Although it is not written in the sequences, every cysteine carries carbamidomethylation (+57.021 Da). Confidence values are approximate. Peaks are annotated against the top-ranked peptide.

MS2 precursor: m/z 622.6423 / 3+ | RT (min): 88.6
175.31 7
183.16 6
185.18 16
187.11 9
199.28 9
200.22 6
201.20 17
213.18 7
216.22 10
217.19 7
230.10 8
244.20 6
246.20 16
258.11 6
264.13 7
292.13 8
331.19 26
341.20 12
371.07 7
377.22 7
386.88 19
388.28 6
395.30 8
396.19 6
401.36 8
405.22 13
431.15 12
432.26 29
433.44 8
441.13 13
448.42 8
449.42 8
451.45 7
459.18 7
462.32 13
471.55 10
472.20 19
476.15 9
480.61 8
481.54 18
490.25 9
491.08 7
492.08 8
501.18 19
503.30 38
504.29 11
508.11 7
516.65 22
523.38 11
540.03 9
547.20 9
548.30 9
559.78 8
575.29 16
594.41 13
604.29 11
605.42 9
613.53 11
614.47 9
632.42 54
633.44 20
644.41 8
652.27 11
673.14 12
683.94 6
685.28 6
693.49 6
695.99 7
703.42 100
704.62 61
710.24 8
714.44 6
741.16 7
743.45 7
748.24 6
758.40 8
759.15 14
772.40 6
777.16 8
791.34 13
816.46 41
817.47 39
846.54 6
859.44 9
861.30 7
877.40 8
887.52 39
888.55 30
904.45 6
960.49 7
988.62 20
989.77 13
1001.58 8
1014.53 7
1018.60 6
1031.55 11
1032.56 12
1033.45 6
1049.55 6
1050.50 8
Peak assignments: {"y1": 175.31, "y2": 246.20, "y3": 432.26, "y4": 503.30, "y5": 632.42, "y6": 703.42, "y7": 816.46, "y8": 887.52, "y9": 988.62, "b3": 331.19, "b4": 462.32, "b5": 575.29, "b8": 877.40, "b10": 1049.55, "b6-H2O": 644.41, "b7-H2O": 758.40, "b8-H2O": 859.44, "b9-H2O": 960.49, "b10-H2O": 1031.55, "y3 13C": 433.44, "y4 13C": 504.29, "y5 13C": 633.44, "y9 13C": 989.77}
Ranking:
- AVCMLSNTTAIAEAWAR with an M+1 precursor [0.90]
- AEGDSSGLAFASNSLQRR [0.05]
Theoretical neutral mass: 1863.8971 Da; Bond coverage: 12 of 16; Observed mass: 1864.905 Da (M+1 peak); Stretches of unproven order: A1-C3, S6-T8

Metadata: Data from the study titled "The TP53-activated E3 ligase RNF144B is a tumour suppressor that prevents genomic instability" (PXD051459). Sample organism: Mus musculus. Sample conditions: material: oncogene-expressing (E1A, HRas G12V) mouse embryonic fibroblasts; genotype: Rnf144b knockdown (shRNA); medium: DMEM with 10% FBS. Digestion of the proteins employed trypsin. The spectra come from Orbitrap Eclipse, and fragmentation was by HCD. Fragments were measured at unit resolution, so match them within 0.5 m/z.